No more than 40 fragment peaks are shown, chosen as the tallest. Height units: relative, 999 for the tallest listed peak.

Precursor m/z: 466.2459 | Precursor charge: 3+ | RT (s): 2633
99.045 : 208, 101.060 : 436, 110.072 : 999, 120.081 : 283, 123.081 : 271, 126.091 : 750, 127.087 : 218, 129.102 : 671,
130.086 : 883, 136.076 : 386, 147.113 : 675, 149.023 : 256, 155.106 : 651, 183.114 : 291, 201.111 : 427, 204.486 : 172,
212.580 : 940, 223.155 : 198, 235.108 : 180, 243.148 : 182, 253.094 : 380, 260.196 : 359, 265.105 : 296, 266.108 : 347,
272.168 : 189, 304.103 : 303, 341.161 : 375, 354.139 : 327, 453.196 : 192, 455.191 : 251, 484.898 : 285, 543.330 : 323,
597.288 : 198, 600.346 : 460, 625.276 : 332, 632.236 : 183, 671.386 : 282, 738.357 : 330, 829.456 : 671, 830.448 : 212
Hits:
- TTDHISAAGPWLK	very strong
Molecular formula: C63H97N17O19; Monoisotopic mass: 1395.7147 Da; Precursor error: +0.9 ppm; Source protein: Aconitate hydratase, mitochondrial (ACO2, Q99798); Location: 593-605; Measured neutral mass: 1395.716 Da; Termini: one end was not made by the enzyme
Peaks accounted for:
m/z 110.072: imm. H
m/z 129.102: y(1)-H2O
m/z 130.086: y(1)-NH3
m/z 147.113: y(1)
m/z 260.196: y(2)
m/z 272.168: y(4) 2+
m/z 341.161: int(GPW)
m/z 354.139: int(TDH)
m/z 455.191: b(4)
m/z 543.330: y(4)
m/z 600.346: y(5)
m/z 671.386: y(6)
m/z 829.456: y(8)

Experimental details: Species of origin: Homo sapiens. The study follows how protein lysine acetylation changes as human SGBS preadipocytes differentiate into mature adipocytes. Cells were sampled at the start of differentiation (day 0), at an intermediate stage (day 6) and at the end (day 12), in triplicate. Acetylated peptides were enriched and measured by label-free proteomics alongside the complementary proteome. Conditions of this sample: strain: SGBS; material: differentiating adipocytes (cells); treatment: adipogenic differentiation; extract: acetyl-lysine immunoaffinity enriched peptides. The protein sample was treated with trypsin for digestion. These spectra were measured on Q Exactive HF.